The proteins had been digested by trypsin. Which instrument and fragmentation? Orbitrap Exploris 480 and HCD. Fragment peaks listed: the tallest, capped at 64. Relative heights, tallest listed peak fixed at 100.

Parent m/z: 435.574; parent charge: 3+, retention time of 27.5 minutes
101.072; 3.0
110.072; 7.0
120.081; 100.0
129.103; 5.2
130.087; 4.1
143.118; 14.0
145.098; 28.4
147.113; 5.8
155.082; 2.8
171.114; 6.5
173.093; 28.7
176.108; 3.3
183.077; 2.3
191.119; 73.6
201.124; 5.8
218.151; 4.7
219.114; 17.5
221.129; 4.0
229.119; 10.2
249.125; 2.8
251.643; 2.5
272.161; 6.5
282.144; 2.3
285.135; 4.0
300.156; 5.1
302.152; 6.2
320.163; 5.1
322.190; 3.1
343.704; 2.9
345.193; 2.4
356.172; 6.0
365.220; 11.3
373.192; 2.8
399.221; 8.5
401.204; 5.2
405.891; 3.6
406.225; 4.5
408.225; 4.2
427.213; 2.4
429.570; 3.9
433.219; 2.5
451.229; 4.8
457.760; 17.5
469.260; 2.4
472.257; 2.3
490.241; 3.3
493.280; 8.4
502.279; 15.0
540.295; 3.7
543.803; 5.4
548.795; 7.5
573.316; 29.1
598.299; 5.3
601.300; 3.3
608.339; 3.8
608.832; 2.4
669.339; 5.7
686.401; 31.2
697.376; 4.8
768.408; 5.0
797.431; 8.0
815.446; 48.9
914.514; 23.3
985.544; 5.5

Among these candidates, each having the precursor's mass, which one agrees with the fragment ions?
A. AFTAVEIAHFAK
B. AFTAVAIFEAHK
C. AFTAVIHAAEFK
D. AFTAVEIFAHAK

The peptide is AFTAVEIAHFAK (A).

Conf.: almost certain, 99%
Identified fragments:
147.113 → y1
218.151 → y2
365.220 → y3
502.279 → y4
251.643 → y4++
573.316 → y5
686.401 → y6
343.704 → y6++
815.446 → y7
408.225 → y7++
914.514 → y8
457.760 → y8++
985.544 → y9
493.280 → y9++
543.803 → y10++
219.114 → b2
320.163 → b3
129.103 → y1-H2O
130.087 → y1-NH3
201.124 → y2-NH3
797.431 → y7-H2O
399.221 → y7-H2O++
302.152 → b3-H2O
373.192 → b4-H2O
472.257 → b5-H2O
601.300 → b6-H2O
191.119 → a2
429.570 → precursor-H2O+++
143.118 → internal AV-CO
145.098 → internal TA-CO
155.082 → internal TA-H2O
171.114 → internal AV
173.093 → internal TA
221.129 → internal FT-CO
229.119 → internal VE
249.125 → internal FT
272.161 → internal TAV
282.144 → internal AVE-H2O
285.135 → internal HF
300.156 → internal AVE
322.190 → internal IAH
356.172 → internal AHF
401.204 → internal TAVE
427.213 → internal AHFA
451.229 → internal EIAH
469.260 → internal IAHF
110.072 → imm H
120.081 → imm F